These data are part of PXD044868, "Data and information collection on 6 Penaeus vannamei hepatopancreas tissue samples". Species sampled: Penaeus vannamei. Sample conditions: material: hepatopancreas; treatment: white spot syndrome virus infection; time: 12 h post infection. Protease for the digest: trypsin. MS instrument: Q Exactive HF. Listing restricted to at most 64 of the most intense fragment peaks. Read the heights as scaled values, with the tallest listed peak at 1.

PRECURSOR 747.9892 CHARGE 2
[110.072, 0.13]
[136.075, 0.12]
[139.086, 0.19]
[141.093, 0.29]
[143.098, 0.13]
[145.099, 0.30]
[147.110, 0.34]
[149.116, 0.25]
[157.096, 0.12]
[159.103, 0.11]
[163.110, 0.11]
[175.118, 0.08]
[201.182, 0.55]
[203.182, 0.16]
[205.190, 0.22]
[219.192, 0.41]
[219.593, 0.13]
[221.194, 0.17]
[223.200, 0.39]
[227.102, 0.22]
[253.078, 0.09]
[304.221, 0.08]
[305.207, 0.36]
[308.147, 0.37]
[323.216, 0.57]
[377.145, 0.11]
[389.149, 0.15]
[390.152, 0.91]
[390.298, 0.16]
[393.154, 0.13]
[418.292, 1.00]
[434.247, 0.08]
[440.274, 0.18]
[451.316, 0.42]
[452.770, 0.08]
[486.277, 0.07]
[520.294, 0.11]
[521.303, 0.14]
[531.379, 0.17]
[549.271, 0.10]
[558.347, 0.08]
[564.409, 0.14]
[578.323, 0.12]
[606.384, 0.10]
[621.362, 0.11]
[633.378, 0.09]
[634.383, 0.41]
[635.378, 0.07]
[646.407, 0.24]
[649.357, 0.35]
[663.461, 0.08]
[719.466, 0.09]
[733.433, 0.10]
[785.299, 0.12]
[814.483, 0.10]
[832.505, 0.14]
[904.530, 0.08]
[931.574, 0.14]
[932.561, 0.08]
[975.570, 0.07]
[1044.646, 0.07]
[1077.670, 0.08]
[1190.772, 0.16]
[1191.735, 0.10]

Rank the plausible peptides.
  (itraq8)-LLDSVVIK(itraq8) | 99%

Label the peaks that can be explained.
418.292,b1+
451.316,y1+
646.407,b3+
531.379,b2+
390.298,a1+
931.574,b6+
832.505,b5+
564.409,y2+
733.433,b4+
814.483,b5-H2O+
1077.670,y7+
663.461,y3+
1044.646,b7+

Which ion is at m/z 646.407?
That's b3+ at m/z 646.407, in other words the first 3 residues (LLD), charge 1+.